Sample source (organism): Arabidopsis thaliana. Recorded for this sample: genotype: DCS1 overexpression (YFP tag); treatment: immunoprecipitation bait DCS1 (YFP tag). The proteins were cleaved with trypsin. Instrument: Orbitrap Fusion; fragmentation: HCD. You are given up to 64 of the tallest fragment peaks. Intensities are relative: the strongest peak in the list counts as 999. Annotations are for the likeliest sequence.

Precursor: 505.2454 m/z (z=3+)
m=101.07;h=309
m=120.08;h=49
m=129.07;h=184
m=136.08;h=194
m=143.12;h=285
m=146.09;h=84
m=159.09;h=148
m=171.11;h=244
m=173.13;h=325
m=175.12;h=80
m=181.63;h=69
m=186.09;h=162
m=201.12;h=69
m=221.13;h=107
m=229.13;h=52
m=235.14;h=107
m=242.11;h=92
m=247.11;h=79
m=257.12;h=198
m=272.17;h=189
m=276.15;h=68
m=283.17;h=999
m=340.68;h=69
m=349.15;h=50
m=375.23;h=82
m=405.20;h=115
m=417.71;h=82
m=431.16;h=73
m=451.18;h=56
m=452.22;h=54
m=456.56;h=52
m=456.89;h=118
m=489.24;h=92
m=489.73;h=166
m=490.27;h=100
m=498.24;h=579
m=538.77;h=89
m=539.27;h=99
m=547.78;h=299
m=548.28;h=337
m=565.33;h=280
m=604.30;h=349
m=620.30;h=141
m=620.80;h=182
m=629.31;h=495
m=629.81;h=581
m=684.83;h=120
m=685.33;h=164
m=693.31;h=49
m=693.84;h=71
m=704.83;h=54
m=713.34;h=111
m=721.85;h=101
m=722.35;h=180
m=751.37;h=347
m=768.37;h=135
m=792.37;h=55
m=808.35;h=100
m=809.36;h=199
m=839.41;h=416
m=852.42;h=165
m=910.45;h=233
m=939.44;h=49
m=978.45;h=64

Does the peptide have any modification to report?
No.

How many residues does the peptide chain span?
12 residues long.

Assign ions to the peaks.
101.07 [a2], 129.07 [b2], 136.08 [Y immonium], 159.09 [W immonium], 175.12 [y1], 186.09 [int. GQ], 229.13 [a3], 257.12 [b3], 272.17 [y2], 283.17 [y4++], 340.68 [y5++], 349.15 [int. GQY], 405.20 [y6++], 431.16 [int. WED], 489.24 [y7-H2O++], 489.73 [y7-NH3++], 498.24 [y7++], 538.77 [y8-H2O++], 539.27 [y8-H2O++ iso1], 547.78 [y8++], 548.28 [y8++ iso1], 565.33 [y4], 620.30 [y9-H2O++], 620.80 [y9-H2O++ iso1], 629.31 [y9++], 629.81 [y9++ iso1], 684.83 [y10-NH3++], 685.33 [y10-NH3++ iso1], 713.34 [y11-NH3++], 721.85 [y11++], 792.37 [y6-NH3], 978.45 [y7-NH3]

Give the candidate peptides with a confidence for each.
AGQYVWEDHRPR, 0.99

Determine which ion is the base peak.
m/z 283.17, ion y4++, the last 4 residues (HRPR), charge 2+.